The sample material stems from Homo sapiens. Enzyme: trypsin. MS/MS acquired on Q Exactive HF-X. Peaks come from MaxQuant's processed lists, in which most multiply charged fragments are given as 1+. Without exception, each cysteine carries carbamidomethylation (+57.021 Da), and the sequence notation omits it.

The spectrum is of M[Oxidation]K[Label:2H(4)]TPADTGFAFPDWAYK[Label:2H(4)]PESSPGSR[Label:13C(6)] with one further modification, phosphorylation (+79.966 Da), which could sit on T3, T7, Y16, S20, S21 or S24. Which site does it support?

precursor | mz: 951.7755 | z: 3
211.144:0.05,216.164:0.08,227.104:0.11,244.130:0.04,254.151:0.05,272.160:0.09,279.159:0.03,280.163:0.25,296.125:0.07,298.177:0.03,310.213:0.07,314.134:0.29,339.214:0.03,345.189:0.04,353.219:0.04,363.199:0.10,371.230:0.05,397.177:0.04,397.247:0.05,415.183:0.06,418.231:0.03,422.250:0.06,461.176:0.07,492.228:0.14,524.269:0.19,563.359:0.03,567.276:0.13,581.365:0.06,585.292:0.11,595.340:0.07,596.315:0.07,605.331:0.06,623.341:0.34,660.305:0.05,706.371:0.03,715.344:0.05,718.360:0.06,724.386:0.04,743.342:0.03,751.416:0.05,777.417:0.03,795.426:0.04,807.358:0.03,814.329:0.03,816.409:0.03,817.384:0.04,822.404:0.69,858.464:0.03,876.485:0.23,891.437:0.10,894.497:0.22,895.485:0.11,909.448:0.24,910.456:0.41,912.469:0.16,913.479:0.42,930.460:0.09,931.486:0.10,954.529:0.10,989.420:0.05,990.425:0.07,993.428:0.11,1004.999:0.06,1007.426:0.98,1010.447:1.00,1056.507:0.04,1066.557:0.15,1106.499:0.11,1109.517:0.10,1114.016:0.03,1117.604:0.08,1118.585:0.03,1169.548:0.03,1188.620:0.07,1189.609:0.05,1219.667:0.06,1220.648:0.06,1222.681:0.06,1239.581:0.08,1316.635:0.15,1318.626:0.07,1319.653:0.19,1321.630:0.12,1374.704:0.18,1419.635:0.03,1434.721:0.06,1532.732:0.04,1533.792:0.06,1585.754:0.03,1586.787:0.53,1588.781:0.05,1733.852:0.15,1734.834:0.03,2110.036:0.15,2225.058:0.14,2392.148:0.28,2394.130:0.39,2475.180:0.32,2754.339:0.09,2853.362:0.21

Ion(s) b3 at 461.176, y19 at 2110.036 and y20 at 2225.058: match for T3, no match for T7. Take y12 at 1374.704, y14 at 1586.787 and y19 at 2110.036: this evidence fits T3 and not Y16. Putting the modification on T3 matches y12 at 1374.704, y14 at 1586.787 and y19 at 2110.036; putting it on S20 does not. The site is T3, and the peptide is written M[Oxidation]K[Label:2H(4)]T[Phospho]PADTGFAFPDWAYK[Label:2H(4)]PESSPGSR[Label:13C(6)].

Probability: 99%
Fragment matches:
b2-CH4SO	216.164
b2	280.163
int. PES-H2O	296.125
int. PES	314.134
b3-H3PO4	363.199
b3-CH4SO	397.177
y4	422.250
b3	461.176
b11-H3PO4++	585.292
y6	596.315
y8	822.404
y9	954.529
y18++	1004.999
y10	1117.604
b11-H3PO4	1169.548
y11	1188.620
y12	1374.704
y14	1586.787
y15	1733.852
y19	2110.036
y20	2225.058